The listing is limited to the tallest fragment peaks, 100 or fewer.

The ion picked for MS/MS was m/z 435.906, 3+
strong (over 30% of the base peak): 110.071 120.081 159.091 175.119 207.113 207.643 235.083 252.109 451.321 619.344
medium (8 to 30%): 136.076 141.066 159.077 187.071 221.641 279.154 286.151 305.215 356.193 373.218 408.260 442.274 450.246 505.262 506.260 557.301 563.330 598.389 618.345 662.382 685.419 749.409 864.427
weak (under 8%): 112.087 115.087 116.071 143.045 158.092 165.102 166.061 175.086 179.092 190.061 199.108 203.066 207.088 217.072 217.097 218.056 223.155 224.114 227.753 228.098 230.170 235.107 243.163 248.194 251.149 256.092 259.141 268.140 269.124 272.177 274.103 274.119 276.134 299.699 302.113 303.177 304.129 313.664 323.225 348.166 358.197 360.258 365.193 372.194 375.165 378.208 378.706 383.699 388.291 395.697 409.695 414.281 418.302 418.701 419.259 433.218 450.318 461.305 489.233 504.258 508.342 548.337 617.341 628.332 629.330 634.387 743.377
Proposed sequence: (tmtpro)-HDWLFQR 99%
Molecular formula: C55[13C]7H89N15[15N]2O14; Theoretical neutral mass: 1304.6950 Da; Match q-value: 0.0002; Species: Homo sapiens; Measured neutral mass: 1304.696 Da; Order not fixed by the main ion series: none
Fragment annotation: 110.071 (imm H), 112.087 (imm R-17), 120.081 (imm F), 158.092 (y1-17), 159.091 (imm W), 175.119 (y1), 221.641 (b1^2), 279.154 (b2^2), 286.151 (y2-17), 303.177 (y2), 305.215 (cleaved tag), 372.194 (b3^2), 414.281 (a1), 433.218 (y3-17), 442.274 (b1), 450.246 (y3), 557.301 (b2), 563.330 (y4), 743.377 (b3), 749.409 (y5)

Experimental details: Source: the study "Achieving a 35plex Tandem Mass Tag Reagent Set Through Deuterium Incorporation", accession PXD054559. Sample organism: Homo sapiens. Experimental condition: material: cells. The digesting enzyme was trypsin. Fragmentation: HCD.